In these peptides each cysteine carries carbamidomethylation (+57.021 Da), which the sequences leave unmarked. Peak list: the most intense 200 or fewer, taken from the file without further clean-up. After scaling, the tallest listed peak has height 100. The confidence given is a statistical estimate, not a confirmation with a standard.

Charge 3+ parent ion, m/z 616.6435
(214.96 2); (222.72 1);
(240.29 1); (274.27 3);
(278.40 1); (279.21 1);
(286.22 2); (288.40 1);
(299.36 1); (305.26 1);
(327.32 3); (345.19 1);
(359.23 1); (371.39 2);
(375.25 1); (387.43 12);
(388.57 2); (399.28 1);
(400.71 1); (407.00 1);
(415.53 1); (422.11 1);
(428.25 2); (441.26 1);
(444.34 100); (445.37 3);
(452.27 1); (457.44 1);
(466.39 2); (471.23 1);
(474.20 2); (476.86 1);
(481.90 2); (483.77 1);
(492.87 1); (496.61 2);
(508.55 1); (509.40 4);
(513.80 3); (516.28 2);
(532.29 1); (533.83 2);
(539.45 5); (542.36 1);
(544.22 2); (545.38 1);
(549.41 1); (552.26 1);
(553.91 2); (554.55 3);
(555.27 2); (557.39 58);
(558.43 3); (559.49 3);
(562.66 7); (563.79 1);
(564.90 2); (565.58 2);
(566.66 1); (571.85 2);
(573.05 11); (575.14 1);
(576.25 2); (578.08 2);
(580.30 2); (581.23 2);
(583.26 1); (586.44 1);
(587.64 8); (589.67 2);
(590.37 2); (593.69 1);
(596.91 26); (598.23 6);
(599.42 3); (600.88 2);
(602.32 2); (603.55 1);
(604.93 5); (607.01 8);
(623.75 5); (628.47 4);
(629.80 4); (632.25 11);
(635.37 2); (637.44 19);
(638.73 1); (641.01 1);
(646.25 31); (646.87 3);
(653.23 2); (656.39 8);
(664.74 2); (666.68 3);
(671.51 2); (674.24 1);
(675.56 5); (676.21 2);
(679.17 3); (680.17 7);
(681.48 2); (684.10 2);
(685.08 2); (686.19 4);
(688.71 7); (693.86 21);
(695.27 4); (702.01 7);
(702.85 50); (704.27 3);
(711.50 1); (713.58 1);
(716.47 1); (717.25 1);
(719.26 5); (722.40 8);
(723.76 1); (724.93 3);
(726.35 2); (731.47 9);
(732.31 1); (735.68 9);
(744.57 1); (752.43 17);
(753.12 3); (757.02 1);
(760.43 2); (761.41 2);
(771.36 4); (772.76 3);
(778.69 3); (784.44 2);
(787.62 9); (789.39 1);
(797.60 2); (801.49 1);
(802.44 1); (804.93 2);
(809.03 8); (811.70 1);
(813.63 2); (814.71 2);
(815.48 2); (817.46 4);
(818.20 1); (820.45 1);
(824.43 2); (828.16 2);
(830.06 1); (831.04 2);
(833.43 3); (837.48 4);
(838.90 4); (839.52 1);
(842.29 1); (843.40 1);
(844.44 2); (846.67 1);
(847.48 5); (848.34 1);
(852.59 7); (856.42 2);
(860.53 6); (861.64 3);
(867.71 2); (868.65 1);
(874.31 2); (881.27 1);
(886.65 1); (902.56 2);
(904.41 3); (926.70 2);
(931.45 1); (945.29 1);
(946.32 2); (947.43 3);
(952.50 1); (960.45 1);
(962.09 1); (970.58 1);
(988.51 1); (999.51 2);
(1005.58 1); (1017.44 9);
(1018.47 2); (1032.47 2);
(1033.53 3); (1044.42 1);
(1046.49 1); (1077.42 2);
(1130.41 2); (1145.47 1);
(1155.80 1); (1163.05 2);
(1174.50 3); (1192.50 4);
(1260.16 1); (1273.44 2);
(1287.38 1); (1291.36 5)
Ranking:
  SGSINMEKDDDVLGLVR	99%
Modified residues: none
Elemental formula: C76H130N22O29S
Precursor error: -0.4 ppm
Cleavages seen: 11 of 16
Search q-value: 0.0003
Measured neutral mass: 1846.909 Da
Peak assignments:
ion	m/z
y2	274.27
y3	387.43
y4	444.34
y5	557.39
y6	656.39
y7	771.36
y13++	752.43
y14++	809.03
y15++	852.59
b7	719.26
b8	847.48
b11	1192.50
b11++	596.91
b12++	646.25
b13++	702.85
b14++	731.47
b15++	787.62
b12-H2O++	637.44
b13-H2O++	693.86
b11-H2O++ or y16+++	587.64
y3 M+1	388.57
y4 M+1	445.37
y5 M+1	558.43
b8 M+1	848.34

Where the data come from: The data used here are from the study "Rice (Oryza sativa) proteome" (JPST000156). This sample is of Oryza sativa origin. Shotgun proteogenomics of undifferentiated cultured rice cells to build a proteome database that maps peptides to the rice genome and finds novel gene features. Tryptic digests were analysed unfractionated or after strong cation exchange or isoelectric focusing fractionation. Conditions of this sample: material: undifferentiated cultured cells; extract: tryptic digest. The digesting enzyme was trypsin. Instrument: LTQ Orbitrap. Fragments were measured at unit resolution, so match them within 0.5 m/z.